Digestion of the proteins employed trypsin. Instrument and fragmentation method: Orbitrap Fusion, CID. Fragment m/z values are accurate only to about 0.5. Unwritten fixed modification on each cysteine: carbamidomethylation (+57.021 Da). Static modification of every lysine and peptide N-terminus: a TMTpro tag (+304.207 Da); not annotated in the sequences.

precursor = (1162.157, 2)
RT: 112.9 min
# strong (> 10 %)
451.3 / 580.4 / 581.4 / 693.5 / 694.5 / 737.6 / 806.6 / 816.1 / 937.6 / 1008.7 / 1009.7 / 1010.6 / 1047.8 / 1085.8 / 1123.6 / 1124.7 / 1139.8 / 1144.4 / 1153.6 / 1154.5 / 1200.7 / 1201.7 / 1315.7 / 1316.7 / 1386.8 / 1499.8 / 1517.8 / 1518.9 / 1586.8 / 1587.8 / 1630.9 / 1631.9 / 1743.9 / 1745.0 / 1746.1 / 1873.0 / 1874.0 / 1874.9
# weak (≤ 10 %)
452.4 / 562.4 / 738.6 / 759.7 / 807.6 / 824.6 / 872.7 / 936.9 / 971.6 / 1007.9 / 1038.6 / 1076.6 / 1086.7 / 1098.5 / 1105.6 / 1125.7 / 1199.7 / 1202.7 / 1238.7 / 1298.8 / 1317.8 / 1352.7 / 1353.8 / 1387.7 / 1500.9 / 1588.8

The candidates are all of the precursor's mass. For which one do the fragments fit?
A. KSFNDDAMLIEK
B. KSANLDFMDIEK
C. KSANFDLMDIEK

KSFNDDAMLIEK (A).

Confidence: 99%
Interpreted peaks:
y1: 451.3
y2: 580.4
y3: 693.5
y5: 937.6
y6: 1008.7
y7: 1123.6
y8: 1238.7
y9: 1352.7
y10: 1499.8
y11: 1586.8
b1: 737.6
b2: 824.6
b3: 971.6
b4: 1085.8
b5: 1200.7
b6: 1315.7
b7: 1386.8
b8: 1517.8
b9: 1630.9
b9^2+: 816.1
b10: 1743.9
b10^2+: 872.7
b11: 1873.0
b11^2+: 936.9
y7-18: 1105.6
b6-17: 1298.8
b2-18 or y4: 806.6
precursor-18^2+: 1153.6
y1 13C: 452.4
y2 13C: 581.4
y3 13C: 694.5
b1 13C: 738.6
y6 13C: 1009.7
b4 13C: 1086.7
y7 13C: 1124.7
b5 13C: 1201.7
b6 13C: 1316.7
y9 13C: 1353.8
b7 13C: 1387.7
b8 13C: 1518.9
y11 13C: 1587.8
b9 13C: 1631.9
b10 13C: 1745.0
b11 13C: 1874.0